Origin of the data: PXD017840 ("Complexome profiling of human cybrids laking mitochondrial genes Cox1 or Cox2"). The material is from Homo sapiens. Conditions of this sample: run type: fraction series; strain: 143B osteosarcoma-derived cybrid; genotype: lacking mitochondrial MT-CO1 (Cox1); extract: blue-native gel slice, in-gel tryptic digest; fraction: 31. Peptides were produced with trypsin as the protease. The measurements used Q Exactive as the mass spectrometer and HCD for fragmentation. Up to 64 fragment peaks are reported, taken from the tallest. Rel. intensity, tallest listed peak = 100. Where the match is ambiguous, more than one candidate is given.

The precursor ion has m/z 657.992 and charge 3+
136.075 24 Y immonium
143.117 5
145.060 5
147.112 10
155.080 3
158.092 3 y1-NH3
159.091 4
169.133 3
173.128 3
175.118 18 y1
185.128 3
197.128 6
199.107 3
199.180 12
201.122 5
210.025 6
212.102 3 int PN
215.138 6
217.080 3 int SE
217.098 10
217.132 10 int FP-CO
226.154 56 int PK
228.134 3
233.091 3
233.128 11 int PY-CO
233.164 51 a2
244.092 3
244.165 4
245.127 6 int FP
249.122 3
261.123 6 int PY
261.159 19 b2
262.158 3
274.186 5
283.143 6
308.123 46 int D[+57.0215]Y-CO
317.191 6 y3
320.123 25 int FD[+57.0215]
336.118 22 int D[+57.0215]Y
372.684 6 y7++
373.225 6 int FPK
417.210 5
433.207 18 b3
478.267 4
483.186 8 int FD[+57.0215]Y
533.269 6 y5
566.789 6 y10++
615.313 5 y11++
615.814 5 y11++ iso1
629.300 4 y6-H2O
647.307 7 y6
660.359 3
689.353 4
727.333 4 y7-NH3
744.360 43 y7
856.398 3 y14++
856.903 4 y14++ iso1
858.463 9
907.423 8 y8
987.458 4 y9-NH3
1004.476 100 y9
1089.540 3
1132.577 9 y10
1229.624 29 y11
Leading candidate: LFD[+57.0215]YFPKPYPNSEAAR
Match probability: 0.85
Also possible: other (prob. 0.15)
Calculated mass: 1970.9527 Da | Share of listed intensity explained: 80% | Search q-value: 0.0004 | Species: Homo sapiens